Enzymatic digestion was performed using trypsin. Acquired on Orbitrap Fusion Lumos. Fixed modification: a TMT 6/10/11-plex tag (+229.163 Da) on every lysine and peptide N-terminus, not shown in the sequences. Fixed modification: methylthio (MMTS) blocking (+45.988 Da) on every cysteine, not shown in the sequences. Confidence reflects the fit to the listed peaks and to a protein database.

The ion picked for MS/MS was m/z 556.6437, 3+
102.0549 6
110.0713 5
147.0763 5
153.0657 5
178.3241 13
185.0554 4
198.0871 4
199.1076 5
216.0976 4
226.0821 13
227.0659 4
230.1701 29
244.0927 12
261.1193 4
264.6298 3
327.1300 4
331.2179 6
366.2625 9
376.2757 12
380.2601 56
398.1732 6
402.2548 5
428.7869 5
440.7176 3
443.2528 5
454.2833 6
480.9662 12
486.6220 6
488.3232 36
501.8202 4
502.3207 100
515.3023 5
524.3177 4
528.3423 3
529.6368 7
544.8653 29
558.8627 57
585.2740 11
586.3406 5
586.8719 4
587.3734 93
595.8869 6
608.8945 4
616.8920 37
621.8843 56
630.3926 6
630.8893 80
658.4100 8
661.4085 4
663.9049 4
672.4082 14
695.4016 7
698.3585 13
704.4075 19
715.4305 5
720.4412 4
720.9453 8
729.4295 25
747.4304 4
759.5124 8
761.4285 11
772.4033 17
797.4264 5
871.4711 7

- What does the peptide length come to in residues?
  11 residues long.

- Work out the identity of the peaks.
  147.0763  y1 +Q
261.1193  y2 +N
331.2179  b1 +T
402.2548  b2 +A
759.5124  b3 +K
380.2601  b3²⁺
428.7869  b4²⁺ +P
502.3207  b5²⁺ +F
558.8627  b6²⁺ +L
587.3734  b7²⁺ +G
630.8893  b8²⁺ +S
704.4075  b9²⁺ +M[Oxidation]
761.4285  b10²⁺ +N
244.0927  y2-NH3
621.8843  b8-H2O²⁺
695.4016  b9-H2O²⁺
230.1701  whole tag

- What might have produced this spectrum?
  TAKPFLGSM[Oxidation]NQ
Reliability: near certain, 99%

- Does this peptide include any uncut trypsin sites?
  No site was missed.

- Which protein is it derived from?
  Synaptopodin-2 (Synpo2, Q91YE8), residues 580 to 590.